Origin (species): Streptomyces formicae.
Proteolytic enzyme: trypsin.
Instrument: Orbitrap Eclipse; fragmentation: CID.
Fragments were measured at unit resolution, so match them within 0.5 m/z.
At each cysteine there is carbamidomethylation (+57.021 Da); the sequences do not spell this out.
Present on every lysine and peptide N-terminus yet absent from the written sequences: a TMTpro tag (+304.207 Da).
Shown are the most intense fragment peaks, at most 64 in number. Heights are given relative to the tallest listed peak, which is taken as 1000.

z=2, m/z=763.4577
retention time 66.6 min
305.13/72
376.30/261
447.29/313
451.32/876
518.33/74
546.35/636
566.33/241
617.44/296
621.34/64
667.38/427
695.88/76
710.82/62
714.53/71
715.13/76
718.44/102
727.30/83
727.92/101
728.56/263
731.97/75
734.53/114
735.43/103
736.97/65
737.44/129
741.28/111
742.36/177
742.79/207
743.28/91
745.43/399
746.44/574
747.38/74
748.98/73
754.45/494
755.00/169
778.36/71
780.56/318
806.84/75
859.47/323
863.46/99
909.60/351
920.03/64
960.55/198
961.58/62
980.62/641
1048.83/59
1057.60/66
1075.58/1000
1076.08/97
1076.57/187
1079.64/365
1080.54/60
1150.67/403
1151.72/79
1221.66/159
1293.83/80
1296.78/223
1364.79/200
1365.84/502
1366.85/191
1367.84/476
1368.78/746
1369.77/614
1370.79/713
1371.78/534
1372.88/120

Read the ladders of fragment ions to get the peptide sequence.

A precursor at m/z 763.4577 with charge 2+ means a neutral mass of 1524.901 Da.

y ladder, starting at 19.018 for water plus a proton, read from the C-terminus:
y1 451.32: +432.30 = K(+304.21)
y2 566.33: +115.01 = D
y3 667.38: +101.05 = T
y4 780.56: +113.18 = L/I
y5 909.60: +129.04 = E
y6 980.62: +71.02 = A
y7 1079.64: +99.02 = V
y8 1150.67: +71.03 = A
Whole peptide (MH+) minus the last y ion: 375.24 = A with the terminal +304.21

b ions in order from the N-terminus, measured from a proton (1.007):
b1 376.30: +375.29 = A with the terminal +304.21
b2 447.29: +70.99 = A
b3 546.35: +99.06 = V
b4 617.44: +71.09 = A
b5 746.44: +129.00 = E
b6 859.47: +113.03 = L/I
b7 960.55: +101.08 = T
b8 1075.58: +115.03 = D
Delta mass, final b ion to full peptide (MH+ minus water): 432.32 = K(+304.21)

Spectrum assigned to AAVAELTDK (calc. 1524.901 Da). The ladders do not distinguish L from I.

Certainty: very high
Ion assignments: {"b8": 1075.58, "y1": 451.32, "y6": 980.62, "b3": 546.35, "b5": 746.44, "p-H2O(2+)": 754.45, "y3": 667.38, "y8": 1150.67, "y7": 1079.64, "y5": 909.60, "b6": 859.47, "y4": 780.56, "b2": 447.29, "b4": 617.44, "b5-H2O": 728.56, "b1": 376.30, "y2": 566.33, "b7": 960.55, "a5": 718.44, "y8 isotope": 1151.72, "b5 isotope": 747.38, "a3": 518.33, "b8-H2O": 1057.60, "b7 isotope": 961.58, "y7 isotope": 1080.54}